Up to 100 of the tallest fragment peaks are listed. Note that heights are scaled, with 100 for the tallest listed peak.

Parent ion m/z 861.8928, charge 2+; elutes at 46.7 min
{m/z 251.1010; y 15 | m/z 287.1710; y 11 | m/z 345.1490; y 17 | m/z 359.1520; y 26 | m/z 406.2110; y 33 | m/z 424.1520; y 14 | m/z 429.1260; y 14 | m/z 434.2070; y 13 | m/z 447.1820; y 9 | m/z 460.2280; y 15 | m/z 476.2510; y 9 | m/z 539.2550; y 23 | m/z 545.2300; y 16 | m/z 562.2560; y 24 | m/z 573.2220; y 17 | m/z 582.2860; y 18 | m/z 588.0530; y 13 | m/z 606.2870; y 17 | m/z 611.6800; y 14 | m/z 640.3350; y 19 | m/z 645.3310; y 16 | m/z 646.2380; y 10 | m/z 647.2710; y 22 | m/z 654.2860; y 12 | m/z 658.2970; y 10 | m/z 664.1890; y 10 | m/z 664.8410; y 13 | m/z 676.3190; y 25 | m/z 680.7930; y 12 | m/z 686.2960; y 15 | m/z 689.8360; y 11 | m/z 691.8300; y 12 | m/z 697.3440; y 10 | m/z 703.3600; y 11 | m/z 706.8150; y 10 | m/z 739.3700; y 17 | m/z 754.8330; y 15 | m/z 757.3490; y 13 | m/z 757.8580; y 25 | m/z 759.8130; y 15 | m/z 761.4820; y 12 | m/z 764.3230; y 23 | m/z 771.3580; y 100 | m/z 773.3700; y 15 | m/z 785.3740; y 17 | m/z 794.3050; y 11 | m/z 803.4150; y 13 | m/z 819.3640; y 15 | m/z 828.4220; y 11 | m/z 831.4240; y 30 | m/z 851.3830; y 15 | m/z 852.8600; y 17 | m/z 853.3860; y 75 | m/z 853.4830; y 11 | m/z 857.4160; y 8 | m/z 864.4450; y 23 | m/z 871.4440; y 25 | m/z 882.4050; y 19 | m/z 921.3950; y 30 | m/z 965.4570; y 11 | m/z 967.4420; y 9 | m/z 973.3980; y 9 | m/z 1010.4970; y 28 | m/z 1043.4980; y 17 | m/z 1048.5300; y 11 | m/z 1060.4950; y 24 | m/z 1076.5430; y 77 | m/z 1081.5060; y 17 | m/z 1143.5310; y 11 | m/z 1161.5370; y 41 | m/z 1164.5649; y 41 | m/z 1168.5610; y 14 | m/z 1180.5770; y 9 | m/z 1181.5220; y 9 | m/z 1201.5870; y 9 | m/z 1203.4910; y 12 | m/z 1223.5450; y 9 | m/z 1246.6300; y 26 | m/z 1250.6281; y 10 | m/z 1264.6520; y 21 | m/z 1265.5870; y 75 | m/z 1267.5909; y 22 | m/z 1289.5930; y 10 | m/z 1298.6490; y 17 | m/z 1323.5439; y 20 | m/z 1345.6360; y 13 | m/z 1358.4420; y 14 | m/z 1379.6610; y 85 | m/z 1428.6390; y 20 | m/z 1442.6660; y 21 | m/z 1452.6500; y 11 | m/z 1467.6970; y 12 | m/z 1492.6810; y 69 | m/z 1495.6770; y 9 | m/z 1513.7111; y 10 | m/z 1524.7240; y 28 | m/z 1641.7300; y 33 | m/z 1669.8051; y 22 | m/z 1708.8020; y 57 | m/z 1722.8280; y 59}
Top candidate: AQAYQTGKDISTNYY (prob. 99%)
Molecular formula: C76H111N19O27 | Precursor mass error: -10.8 ppm | Explained intensity: 27% | Bond coverage: 8 of 14 | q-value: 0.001 | Protein: Endoplasmin (HSP90B1, P14625) | Location: 664-678 | Taxon: Homo sapiens | Order not shown by the fragments: A1-A3, G7-I10, T12-N13
Fragment matches: 287.1710 -> internal TGK, 345.1490 -> y2, 406.2110 -> a4, 434.2070 -> b4, 545.2300 -> b5-NH3, 562.2560 -> b5, 582.2860 -> b11^2+, 647.2710 -> y5, 689.8360 -> b13^2+, 771.3580 -> b14^2+, 853.3860 -> precursor-NH3^2+, 1060.4950 -> y9, 1076.5430 -> b10, 1143.5310 -> y10-H2O, 1161.5370 -> y10, 1246.6300 -> b12-H2O, 1289.5930 -> y11, 1452.6500 -> y12, 1524.7240 -> b14-NH3

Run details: Taxon: Homo sapiens. Sample conditions: material: esophageal biopsy. Cleaved with trypsin. Instrument of acquisition: timsTOF Pro 2.